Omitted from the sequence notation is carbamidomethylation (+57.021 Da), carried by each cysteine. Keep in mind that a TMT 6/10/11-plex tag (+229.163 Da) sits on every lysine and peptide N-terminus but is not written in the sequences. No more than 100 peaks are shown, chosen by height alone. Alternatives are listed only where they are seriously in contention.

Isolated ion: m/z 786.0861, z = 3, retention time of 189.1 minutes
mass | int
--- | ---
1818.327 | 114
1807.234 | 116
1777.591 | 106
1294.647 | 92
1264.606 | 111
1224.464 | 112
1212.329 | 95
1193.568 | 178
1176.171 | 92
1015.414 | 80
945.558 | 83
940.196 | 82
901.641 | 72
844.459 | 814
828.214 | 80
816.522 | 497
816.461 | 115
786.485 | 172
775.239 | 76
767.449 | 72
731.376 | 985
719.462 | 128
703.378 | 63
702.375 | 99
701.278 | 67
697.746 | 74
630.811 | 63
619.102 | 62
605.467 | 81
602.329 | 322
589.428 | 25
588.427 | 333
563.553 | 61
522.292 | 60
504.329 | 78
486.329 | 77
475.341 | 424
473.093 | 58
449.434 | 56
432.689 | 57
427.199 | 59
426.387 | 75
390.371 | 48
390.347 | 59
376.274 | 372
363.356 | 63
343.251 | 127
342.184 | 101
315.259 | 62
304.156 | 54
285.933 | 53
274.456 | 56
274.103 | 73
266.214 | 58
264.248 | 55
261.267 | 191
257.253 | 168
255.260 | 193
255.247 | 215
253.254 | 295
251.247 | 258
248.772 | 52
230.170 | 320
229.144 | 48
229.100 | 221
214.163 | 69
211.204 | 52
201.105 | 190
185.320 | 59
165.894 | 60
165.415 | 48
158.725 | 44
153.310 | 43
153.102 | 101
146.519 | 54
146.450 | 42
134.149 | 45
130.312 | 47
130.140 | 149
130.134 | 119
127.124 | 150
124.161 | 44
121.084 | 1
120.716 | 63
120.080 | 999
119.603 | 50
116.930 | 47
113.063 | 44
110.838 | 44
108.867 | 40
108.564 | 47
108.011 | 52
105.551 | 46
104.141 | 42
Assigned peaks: 376.274: y1 +K; 475.341: y2 +V; 588.427: y3 +I; 719.462: y4 +M; 816.522: y5 +P; 945.558: y6 +E; 343.251: b1 +I; 602.329: b4 +SGD; 731.376: b5 +E; 844.459: b6 +L; 1193.568: b9 +FSD; 1264.606: b10 +A; 315.259: a1; 703.378: a5; 816.461: a6; 201.105: internal-PM-CO; 229.100: internal-PM; 274.103: internal-SDA; 342.184: internal-PMI; 120.080: imm(F); 230.170: tag ion; 127.124: reporter ion; 130.134: reporter ion; 130.140: reporter ion; 121.084: imm(F) M+1; 589.428: y3 M+1
Match: ISGDELFSDAFEPMIVK, probability 0.99
Modified residues: only the fixed ones
Share of listed intensity explained: 56%
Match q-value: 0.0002
Source protein: Translationally-controlled tumor protein homolog (TCTP, G9G141)
Neutral mass: 2355.236 Da

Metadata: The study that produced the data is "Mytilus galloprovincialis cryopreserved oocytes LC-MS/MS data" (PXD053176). organism=Mytilus galloprovincialis. Experimental condition: material: oocytes; multiplexed conditions: seawater control, DMSO 1.5 M, ethylene glycol 1.5 M, each cryoprotectant with flash freezing or monitored slow freezing; fraction: 5. Proteins were subjected to digestion with trypsin. Mass spectrometer: LTQ Orbitrap Elite.